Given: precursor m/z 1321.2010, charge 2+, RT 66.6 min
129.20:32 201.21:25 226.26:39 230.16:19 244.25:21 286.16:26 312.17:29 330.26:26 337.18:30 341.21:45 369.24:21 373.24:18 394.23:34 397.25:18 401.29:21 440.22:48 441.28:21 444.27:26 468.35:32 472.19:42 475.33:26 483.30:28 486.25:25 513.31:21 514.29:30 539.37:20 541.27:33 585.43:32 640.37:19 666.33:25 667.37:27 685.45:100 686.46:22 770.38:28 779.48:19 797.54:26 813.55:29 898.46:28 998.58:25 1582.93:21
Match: LSLGDLDTLMPQDMINAKPISAAVK
Reliability: strong, 90%
Modified residues: none; Molecular formula: C115H197N29O37S2; Calculated monoisotopic mass: 2640.3867 Da; Precursor mass error: +0.3 ppm; Intensity explained: 34%; Cleavages seen: 7 of 24; Taxon: Escherichia coli; Stretches of unproven order: L1-S2, L3-D5, L6-M10, P11-I15, N16-A17, P19-I20, S21-K25
Ions assigned: 129.20 [y1-H2O+], 201.21 [b2+], 286.16 [a3+], 468.35 [b5-H2O+], 475.33 [y5+], 486.25 [b5+], 667.37 [y7-H2O+], 685.45 [y7+], 797.54 [b8-H2O+], 813.55 [y8+], 998.58 [y10+], 1582.93 [y15+]

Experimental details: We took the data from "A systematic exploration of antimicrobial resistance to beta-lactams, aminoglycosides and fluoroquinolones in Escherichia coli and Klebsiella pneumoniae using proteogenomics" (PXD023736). Source organism: Escherichia coli. Experimental condition: material: cell pellet; medium: Mueller-Hinton II broth; time: overnight culture. Protein cleavage by trypsin. How were the spectra acquired? On Orbitrap Fusion Lumos, using HCD. Low-resolution MS/MS; allow 0.5 m/z on fragment masses.